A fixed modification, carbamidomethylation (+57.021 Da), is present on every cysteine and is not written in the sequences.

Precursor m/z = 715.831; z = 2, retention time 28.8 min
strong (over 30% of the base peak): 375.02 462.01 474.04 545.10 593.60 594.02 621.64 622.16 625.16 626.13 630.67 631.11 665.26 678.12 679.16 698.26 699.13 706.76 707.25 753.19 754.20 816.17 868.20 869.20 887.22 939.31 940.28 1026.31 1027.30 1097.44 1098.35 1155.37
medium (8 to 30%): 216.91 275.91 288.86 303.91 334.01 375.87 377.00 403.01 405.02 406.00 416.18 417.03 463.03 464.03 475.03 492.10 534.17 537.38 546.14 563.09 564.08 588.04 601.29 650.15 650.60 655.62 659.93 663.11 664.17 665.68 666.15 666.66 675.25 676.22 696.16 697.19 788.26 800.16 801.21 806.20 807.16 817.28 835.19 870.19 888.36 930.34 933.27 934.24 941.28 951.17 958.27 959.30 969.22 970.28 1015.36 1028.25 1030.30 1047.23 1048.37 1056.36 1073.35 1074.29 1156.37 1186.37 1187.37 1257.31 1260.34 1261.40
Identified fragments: y2 (303.91); b3 (334.01); y3 (375.02); y3 isotope (375.87); y7++ or a4 (377.00); b4 (405.02); b4 isotope (406.00); y4 (462.01); y4 isotope (463.03); b5-H2O (474.04); b5-H2O isotope (475.03); b5 (492.10); b6-H2O (545.10); b6-H2O isotope (546.14); b6 (563.09); b6 isotope (564.08); y5 (625.16); y5 isotope (626.13); y12++ (630.67); b7 (678.12); y6 (696.16); p-H2O++ (706.76); y7 (753.19); b9-H2O (788.26); b9 (806.20); b9 isotope (807.16); y8 (868.20); y9 (939.31); b10 (969.22); y10 (1026.31); y10 isotope (1027.30); b11 (1056.36); y11 (1097.44); y12 (1260.34)
Top hit: VAYASADGAYSAER
How sure: 99%
Next best: none close
Molecular formula: C61H91N17O23
Calculated mass: 1429.6474 Da
Bond coverage: 11 of 13
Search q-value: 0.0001

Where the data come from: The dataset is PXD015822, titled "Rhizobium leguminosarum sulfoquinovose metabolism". This sample is of Rhizobium cf. leguminosarum origin. Experimental condition: material: whole cell lysate; treatment: sulfoquinovose. Digestion protease: trypsin. Acquisition details: instrument LTQ Orbitrap Elite, fragmentation CID. Expect fragment mass errors of up to 0.5 m/z.